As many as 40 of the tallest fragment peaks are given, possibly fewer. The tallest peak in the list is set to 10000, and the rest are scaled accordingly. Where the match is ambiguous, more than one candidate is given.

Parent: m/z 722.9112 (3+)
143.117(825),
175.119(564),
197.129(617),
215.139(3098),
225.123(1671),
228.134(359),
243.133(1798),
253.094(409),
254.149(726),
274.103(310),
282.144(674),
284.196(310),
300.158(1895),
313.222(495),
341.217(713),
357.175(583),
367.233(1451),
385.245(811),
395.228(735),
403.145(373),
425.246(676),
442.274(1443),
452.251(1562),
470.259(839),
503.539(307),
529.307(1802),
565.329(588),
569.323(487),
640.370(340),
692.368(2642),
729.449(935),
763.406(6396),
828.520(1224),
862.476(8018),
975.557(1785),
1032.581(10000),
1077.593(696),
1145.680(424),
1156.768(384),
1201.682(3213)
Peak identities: none
Sequence: not identified
Neutral mass: 2165.712 Da
A peptide near this m/z would explain some peaks: ELGIGIVAYSPLGR/2 at m/z 722.91, with y1 175.119, b2 243.133, b3 300.158, y4 442.274, b5 470.259, y5 529.307, y6 692.368, y7 763.406, y8 862.476, y9 975.557, y10 1032.581

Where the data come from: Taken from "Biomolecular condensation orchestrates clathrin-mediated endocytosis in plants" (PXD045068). Biological source: Arabidopsis thaliana. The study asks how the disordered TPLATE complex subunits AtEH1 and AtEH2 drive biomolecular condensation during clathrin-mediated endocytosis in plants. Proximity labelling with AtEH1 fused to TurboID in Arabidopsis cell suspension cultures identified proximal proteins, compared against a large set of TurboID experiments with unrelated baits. Sample conditions: strain: PSB-D; material: cell suspension culture. Protease for the digest: trypsin. Spectra were acquired on Q Exactive.